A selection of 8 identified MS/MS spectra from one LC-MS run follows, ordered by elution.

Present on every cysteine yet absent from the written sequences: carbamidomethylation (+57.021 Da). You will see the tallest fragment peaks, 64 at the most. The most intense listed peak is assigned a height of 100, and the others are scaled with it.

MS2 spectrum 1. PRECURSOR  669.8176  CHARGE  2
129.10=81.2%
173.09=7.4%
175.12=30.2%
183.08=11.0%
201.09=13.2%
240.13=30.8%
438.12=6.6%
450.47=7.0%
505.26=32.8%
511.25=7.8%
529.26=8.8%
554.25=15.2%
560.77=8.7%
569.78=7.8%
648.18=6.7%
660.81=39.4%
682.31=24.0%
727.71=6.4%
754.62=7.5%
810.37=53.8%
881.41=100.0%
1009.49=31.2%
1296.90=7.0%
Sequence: EAEKAQQSYER, probability 99%
PTMs: none
Formula: C55H87N17O22
Calculated mass: 1337.6212 Da
Error: -0.4 ppm
Explained intensity: 72%
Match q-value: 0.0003
Protein's organism: Homo sapiens
Stretches of unproven order: E1-A2, S8-E10
Fragment ions:
881.41: y(7)
810.37: y(6)
660.81: p-H2O 2+
505.26: y(8) 2+
1009.49: y(8)
175.12: y(1)
682.31: y(5)
554.25: y(4)
201.09: b(2)
183.08: b(2)-H2O
529.26: b(5)
560.77: y(9)-H2O 2+
511.25: b(5)-H2O
569.78: y(9) 2+
173.09: a(2)

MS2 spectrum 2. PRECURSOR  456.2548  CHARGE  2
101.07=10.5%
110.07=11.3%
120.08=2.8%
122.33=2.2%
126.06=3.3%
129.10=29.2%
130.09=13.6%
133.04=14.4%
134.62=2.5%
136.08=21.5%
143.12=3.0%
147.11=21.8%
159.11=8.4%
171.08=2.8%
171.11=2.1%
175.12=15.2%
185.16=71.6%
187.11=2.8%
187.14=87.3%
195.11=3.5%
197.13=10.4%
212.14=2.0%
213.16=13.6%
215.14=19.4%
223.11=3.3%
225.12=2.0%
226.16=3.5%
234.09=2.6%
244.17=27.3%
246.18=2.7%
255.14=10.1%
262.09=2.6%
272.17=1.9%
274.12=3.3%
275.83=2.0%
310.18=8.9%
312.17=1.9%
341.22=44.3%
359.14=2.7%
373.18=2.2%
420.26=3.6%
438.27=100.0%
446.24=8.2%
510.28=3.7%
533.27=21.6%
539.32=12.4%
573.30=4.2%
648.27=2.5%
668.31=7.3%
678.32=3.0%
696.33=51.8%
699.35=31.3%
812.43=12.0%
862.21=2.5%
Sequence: VLCTPPPK, probability 99%
PTMs: only the fixed ones
Formula: C41H70N10O11S
Calculated mass: 910.4946 Da
Error: +0.5 ppm
Explained intensity: 54%
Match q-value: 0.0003
Protein's organism: Homo sapiens
Stretches of unproven order: none
Fragment ions:
438.27: y(4)
185.16: a(2)
341.22: y(3)
699.35: y(6)
129.10: y(1)-H2O
244.17: y(2)
147.11: y(1)
133.04: immonium C(cam)
130.09: y(1)-NH3
213.16: b(2)
539.32: y(5)
812.43: y(7)
420.26: y(4)-H2O
226.16: y(2)-H2O
195.11: PP internal
274.12: LC internal
359.14: CTP internal
234.09: CT-CO internal
262.09: CT internal

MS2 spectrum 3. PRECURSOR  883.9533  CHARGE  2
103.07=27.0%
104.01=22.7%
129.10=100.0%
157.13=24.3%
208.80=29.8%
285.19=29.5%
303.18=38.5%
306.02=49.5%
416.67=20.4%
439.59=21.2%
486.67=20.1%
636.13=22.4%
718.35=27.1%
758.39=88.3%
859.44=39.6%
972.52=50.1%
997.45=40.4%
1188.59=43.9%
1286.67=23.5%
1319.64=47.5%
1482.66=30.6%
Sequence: KGVYMTDITPQGVAMR, probability 90%
PTMs: none
Formula: C76H127N21O23S2
Calculated mass: 1765.8855 Da
Error: +3.7 ppm
Explained intensity: 38%
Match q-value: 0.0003
Stretches of unproven order: K1-V3, T6-D7, P10-R16
Fragment ions:
758.39: y(7)
972.52: y(9)
1319.64: y(12)
1188.59: y(11)
859.44: y(8)
285.19: b(3)

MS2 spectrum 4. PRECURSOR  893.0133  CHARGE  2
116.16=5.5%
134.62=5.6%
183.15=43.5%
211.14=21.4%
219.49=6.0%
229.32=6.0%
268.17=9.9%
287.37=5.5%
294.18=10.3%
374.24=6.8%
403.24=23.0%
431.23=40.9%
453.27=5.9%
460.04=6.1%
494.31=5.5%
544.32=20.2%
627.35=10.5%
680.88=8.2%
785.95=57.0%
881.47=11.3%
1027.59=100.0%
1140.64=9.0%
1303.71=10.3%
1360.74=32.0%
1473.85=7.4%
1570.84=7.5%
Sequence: LTPIGYIPKEDALNLK, probability 90%
PTMs: none
Formula: C83H137N19O24
Calculated mass: 1784.0084 Da
Error: +2.0 ppm
Explained intensity: 82%
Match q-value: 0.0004
Protein's organism: Homo sapiens
Stretches of unproven order: L1-T2, P8-L13, N14-K16
Fragment ions:
1027.59: y(9)
785.95: y(14) 2+
183.15: PI-CO internal
431.23: PIGY internal
1360.74: y(12)
211.14: PI internal
544.32: PIGYI internal
627.35: b(6)-H2O
294.18: b(3)-H2O
1303.71: y(11)
268.17: PIG internal
1140.64: y(10)
680.88: y(12) 2+
1473.85: y(13)
374.24: y(3)

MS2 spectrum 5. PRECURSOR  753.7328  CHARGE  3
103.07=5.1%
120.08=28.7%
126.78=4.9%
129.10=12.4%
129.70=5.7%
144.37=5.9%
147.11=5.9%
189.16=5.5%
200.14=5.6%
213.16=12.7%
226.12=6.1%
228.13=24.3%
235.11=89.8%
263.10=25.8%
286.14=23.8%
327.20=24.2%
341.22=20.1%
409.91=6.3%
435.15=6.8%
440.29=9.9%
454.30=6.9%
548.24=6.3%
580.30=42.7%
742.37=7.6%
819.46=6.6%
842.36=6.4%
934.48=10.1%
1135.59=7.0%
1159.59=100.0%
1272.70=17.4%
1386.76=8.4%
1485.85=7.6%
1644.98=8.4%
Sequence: DFDGLVQVIIPQDESAASVKK, probability 90%
PTMs: none
Formula: C100H163N25O34
Calculated mass: 2258.1794 Da
Error: -1.3 ppm
Explained intensity: 82%
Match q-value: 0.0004
Protein's organism: Homo sapiens
Stretches of unproven order: D1-F2, D3-G4, V6-I10, P11-Q12, E14-K20
Fragment ions:
1159.59: y(11)
235.11: a(2)
580.30: y(11) 2+
120.08: immonium F
263.10: b(2)
228.13: VQ internal
327.20: VQV internal
286.14: DGL internal
341.22: LVQ internal
213.16: LV internal
129.10: y(1)-H2O
934.48: y(9)
440.29: LVQV internal
435.15: b(4)
819.46: y(8)
548.24: b(5)
226.12: PQ internal
147.11: y(1)
200.14: VQ-CO internal

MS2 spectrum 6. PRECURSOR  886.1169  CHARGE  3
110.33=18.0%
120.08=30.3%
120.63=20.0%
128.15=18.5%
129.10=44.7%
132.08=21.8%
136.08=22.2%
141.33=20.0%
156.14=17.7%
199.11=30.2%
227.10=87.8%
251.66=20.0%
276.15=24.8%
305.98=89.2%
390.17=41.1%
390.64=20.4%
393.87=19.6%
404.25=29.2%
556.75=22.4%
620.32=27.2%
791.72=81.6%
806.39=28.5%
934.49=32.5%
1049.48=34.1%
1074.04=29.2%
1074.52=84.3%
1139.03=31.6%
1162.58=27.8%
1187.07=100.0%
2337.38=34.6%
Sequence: LGIPEYFNFAKDVLDQWTDKEK, probability 90%
PTMs: none
Formula: C124H182N28O37
Calculated mass: 2655.3221 Da
Error: +2.6 ppm
Explained intensity: 47%
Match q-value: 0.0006
Protein's organism: Homo sapiens
Stretches of unproven order: L1-I3, P4-E5, Y6-V13, D15-Q16, T18-D19, E21-K22
Fragment ions:
1187.07: y(19) 2+
791.72: y(19) 3+
129.10: y(1)-H2O
390.17: PEY internal
1049.48: y(8)
120.08: immonium F
404.25: y(3)
1074.04: y(17) 2+
806.39: y(6)
1162.58: y(9)
620.32: y(5)
276.15: y(2)
136.08: immonium Y

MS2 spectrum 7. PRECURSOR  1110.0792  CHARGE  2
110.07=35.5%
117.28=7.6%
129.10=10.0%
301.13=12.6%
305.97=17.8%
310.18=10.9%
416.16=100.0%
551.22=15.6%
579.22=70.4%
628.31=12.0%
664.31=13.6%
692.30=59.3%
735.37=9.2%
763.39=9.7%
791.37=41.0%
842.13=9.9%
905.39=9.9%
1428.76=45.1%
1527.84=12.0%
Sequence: YDHYLVPFTLFELASLYK, probability 90%
PTMs: none
Formula: C110H155N21O28
Calculated mass: 2218.1350 Da
Error: +4.0 ppm
Explained intensity: 87%
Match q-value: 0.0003
Protein's organism: Homo sapiens
Stretches of unproven order: Y1-H3, P7-L16, Y17-K18
Fragment ions:
416.16: b(3)
579.22: b(4)
692.30: b(5)
1428.76: y(12)
791.37: b(6)
110.07: immonium H
551.22: a(4)
664.31: a(5)
301.13: HY internal
1527.84: y(13)
310.18: y(2)
129.10: y(1)-H2O
735.37: PFTLFE internal

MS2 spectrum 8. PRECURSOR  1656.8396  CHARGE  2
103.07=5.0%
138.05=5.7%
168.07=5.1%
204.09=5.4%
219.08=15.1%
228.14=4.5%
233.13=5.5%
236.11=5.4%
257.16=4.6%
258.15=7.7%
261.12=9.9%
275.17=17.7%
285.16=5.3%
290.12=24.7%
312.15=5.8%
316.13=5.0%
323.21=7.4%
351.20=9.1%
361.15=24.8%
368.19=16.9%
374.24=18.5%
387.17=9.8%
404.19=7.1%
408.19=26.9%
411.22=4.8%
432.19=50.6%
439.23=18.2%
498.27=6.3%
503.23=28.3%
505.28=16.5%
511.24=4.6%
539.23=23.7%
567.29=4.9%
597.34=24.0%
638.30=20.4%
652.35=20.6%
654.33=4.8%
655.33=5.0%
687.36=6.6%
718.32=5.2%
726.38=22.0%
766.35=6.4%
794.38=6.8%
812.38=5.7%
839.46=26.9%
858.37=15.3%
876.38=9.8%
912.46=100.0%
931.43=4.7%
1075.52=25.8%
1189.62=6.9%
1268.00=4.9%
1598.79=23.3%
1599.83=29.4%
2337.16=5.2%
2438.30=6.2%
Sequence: AAM(+15.99)AAAQSGTPGPVFVELPVDVLYPYFMVQK, probability 90%
PTMs: oxidation on M3
Formula: C154H234N34O43S2
Calculated mass: 3311.6610 Da
Error: +1.1 ppm
Explained intensity: 72%
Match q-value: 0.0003
Protein's organism: Homo sapiens
Stretches of unproven order: A1-M3, Q7-S8, G9-T10, P11-L23, P25-Y26, Q30-K31
Fragment ions:
912.46: y(7)
432.19: b(5)
503.23: b(6)
408.19: PYF internal
1075.52: y(8)
361.15: b(4)
290.12: b(3)
597.34: PGPVFV internal
539.23: PYFM internal
652.35: y(5)
638.30: PYFMV internal
374.24: y(3)
439.23: b(6)-CH4SO
275.17: y(2)
368.19: b(5)-CH4SO
505.28: y(4)
858.37: b(10)-H2O
219.08: AM(+15.99) internal
261.12: YP internal
876.38: b(10)
351.20: PGPV internal
258.15: y(2)-NH3
404.19: a(5)
498.27: PGPVF internal
312.15: PVD internal
233.13: YP-CO internal
718.32: b(8)
567.29: b(7)-CH4SO
411.22: PVDV internal
257.16: y(2)-H2O
228.14: VQ internal

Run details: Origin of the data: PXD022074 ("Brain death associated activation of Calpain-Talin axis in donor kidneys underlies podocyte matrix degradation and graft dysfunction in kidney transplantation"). The sample material stems from Homo sapiens. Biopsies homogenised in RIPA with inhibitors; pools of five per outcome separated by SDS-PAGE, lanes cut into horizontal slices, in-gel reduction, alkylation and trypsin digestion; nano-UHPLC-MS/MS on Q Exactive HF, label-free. Sample details: run type: fraction series; material: kidney cortex biopsy, pooled; fraction: gel slice 11. For digestion, trypsin was used. The spectra were recorded on Q Exactive HF.